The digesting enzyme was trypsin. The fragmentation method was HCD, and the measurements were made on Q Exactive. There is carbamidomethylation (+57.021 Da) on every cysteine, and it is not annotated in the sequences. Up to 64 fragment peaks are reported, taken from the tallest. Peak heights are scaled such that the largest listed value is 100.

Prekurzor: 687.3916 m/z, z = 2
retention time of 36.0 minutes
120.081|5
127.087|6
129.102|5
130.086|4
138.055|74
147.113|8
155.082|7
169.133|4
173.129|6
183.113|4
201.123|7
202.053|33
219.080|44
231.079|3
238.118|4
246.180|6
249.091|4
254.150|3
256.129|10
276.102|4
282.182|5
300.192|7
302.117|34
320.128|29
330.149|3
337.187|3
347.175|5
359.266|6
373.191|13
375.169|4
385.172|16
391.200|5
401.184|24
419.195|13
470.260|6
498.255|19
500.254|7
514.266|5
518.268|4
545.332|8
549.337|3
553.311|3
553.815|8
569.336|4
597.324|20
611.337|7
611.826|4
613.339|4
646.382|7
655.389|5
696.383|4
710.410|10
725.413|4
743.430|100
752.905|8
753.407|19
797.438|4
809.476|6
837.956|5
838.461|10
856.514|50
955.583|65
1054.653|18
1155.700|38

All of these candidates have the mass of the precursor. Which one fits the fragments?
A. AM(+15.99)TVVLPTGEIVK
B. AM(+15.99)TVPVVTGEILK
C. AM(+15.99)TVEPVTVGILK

A, namely AM(+15.99)TVVLPTGEIVK.

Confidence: high, 99%
Fragment assignments:
| m/z | ion |
|---|---|
| 129.102 | y1-H2O |
| 130.086 | y1-NH3 |
| 147.113 | y1 |
| 155.082 | b2-CH4SO |
| 173.129 | internal TV-CO |
| 183.113 | internal TV-H2O |
| 201.123 | internal TV |
| 219.080 | b2 |
| 231.079 | internal M(+15.99)T-H2O |
| 246.180 | y2 |
| 249.091 | internal M(+15.99)T |
| 256.129 | b3-CH4SO |
| 282.182 | internal TVV-H2O |
| 300.192 | internal TVV |
| 302.117 | b3-H2O |
| 320.128 | b3 |
| 359.266 | y3 |
| 385.172 | internal PTGE |
| 391.200 | a4 |
| 401.184 | b4-H2O |
| 419.195 | b4 |
| 498.255 | internal PTGEI |
| 500.254 | b5-H2O |
| 518.268 | b5 |
| 545.332 | y5 |
| 597.324 | internal PTGEIV |
| 613.339 | b6-H2O |
| 646.382 | y6 |
| 655.389 | precursor-CH4SO++ |
| 725.413 | y7-H2O |
| 743.430 | y7 |
| 856.514 | y8 |
| 955.583 | y9 |
| 1054.653 | y10 |
| 1155.700 | y11 |